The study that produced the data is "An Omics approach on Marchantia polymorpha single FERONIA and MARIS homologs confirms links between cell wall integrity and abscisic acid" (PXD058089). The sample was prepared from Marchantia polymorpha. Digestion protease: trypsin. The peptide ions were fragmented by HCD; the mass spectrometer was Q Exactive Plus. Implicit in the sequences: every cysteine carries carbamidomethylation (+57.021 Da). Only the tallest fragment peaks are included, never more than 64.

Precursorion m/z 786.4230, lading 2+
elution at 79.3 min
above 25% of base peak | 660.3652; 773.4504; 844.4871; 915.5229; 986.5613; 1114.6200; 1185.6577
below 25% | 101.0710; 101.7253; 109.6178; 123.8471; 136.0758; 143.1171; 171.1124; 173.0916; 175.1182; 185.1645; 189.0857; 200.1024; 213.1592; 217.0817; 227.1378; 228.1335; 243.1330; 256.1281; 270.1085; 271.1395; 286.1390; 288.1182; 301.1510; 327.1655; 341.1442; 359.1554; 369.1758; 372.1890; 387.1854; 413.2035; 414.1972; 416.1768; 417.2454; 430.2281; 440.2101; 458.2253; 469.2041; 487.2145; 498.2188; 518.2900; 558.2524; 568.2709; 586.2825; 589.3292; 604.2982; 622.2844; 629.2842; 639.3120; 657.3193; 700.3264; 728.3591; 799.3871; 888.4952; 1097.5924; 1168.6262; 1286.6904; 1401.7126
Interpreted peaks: y1 +R = 175.1182; y3 +LE = 417.2454; y4 +T = 518.2900; y5 +A = 589.3292; y6 +A = 660.3652; y7 +L = 773.4504; y8 +A = 844.4871; y9 +A = 915.5229; y10 +A = 986.5613; y11 +Q = 1114.6200; y12 +A = 1185.6577; b2 +VA = 171.1124; b3 +D = 286.1390; b4 +T = 387.1854; b5 +A = 458.2253; b6 +Q = 586.2825; b7 +A = 657.3193; b8 +A = 728.3591; b9 +A = 799.3871; y11-NH3 = 1097.5924; y12-NH3 = 1168.6262; b4-H2O = 369.1758; b5-H2O = 440.2101; b6-H2O = 568.2709; b7-H2O = 639.3120; a2 = 143.1171; a5 = 430.2281; int TA = 173.0916; int DT-CO = 189.0857; int AQ = 200.1024; int DT = 217.0817; int LE = 243.1330; int ADT-H2O = 270.1085; int AQA = 271.1395; int ADT = 288.1182; int TAQ = 301.1510; int ADTA = 359.1554; int TAQA = 372.1890; int DTAQ = 416.1768; immonium Q = 101.0710
Candidate peptides:
1) VADTAQAAALAATLER: 99%
Mods: none | Formula: C66H114N20O24 | Precursor mass error: -0.0 ppm | Backbone bonds with an ion: 13 of 15 | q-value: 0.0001